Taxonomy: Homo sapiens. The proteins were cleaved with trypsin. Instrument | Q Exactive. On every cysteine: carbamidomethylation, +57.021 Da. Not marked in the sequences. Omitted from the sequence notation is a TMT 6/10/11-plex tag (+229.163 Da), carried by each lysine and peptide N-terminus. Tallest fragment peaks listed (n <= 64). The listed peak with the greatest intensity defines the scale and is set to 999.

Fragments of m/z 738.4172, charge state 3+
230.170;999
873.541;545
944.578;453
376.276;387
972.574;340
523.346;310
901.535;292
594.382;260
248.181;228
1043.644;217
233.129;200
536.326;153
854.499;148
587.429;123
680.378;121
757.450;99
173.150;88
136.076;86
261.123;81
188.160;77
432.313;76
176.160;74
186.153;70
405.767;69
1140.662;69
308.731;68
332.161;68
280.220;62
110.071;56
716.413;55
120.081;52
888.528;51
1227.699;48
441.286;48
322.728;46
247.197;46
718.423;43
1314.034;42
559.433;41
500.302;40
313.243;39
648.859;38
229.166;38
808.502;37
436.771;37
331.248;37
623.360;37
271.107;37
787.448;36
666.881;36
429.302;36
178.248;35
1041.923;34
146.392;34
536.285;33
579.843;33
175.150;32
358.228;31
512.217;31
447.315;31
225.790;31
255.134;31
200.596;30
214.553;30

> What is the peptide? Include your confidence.
KGPCAVSSNPYAFK (prob. 99%)

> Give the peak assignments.
120.081	imm(F)
136.076	imm(Y)
230.170	cleaved tag
322.728	b2^2
332.161	int PYA
376.276	y1
523.346	y2
536.326	b6^2
559.433	a1
579.843	b7^2
587.429	b1
594.382	y3
623.360	b8^2
680.378	b9^2
757.450	y4
854.499	y5
873.541	a4
901.535	b4
944.578	a5
972.574	b5
1140.662	b7-H2O
1227.699	b8-H2O

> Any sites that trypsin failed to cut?
Count: 1. Location: after K1.

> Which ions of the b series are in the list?
b1, b2, b4, b5, b6, b7, b8 and b9.

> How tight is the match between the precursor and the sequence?
The mass error is +0.7 ppm, as the calculated m/z is 738.4167.